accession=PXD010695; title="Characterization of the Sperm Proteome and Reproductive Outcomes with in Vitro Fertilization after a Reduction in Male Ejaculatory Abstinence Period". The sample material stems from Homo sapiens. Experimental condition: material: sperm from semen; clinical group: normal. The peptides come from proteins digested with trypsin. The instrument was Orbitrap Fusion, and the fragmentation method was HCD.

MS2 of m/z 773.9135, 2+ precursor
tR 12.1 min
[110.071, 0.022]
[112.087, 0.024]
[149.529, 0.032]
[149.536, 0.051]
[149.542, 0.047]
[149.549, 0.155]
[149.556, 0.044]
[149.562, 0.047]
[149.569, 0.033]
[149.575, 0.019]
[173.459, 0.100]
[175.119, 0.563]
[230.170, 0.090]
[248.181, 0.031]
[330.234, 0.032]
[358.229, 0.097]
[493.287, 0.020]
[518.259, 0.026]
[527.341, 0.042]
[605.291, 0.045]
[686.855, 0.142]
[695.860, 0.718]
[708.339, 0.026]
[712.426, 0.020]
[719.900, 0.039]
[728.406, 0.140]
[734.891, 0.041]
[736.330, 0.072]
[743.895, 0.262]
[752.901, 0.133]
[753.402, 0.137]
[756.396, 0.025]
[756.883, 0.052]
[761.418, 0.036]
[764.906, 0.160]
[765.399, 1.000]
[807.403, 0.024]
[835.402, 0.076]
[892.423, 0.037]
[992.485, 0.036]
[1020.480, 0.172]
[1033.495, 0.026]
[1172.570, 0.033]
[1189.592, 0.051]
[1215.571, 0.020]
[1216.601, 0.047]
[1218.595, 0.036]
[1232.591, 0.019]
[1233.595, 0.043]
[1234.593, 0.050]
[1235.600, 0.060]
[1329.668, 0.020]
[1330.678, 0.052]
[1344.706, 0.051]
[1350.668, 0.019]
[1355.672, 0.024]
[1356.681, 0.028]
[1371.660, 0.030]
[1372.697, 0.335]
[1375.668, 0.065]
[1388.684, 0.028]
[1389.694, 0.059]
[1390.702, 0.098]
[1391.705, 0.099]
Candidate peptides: {"(+229.16)-QC(+57.02)SMVGQPVRR": "99%"}
Precursor mass error: +3.5 ppm
Intensity explained: 53%
Bond coverage: 9 of 10
Protein's organism: Homo sapiens
Fragment ions: immonium R-17 = 112.087; y1 = 175.119; whole tag = 230.170; a1 = 330.234; b1 = 358.229; b2 = 518.259; y4 = 527.341; b3 = 605.291; b10(2+) = 686.855; a4 = 708.339; y6 = 712.426; b4 = 736.330; parent-18(2+) = 764.906; parent-17(2+) = 765.399; a5 = 807.403; b5 = 835.402; b6 = 892.423; a7 = 992.485; b7 = 1020.480; y10-17 = 1172.570; y10 = 1189.592; b9 = 1216.601; a10 = 1344.706; b10-17 = 1355.672; b10-17 M+1 = 1356.681; b10 = 1372.697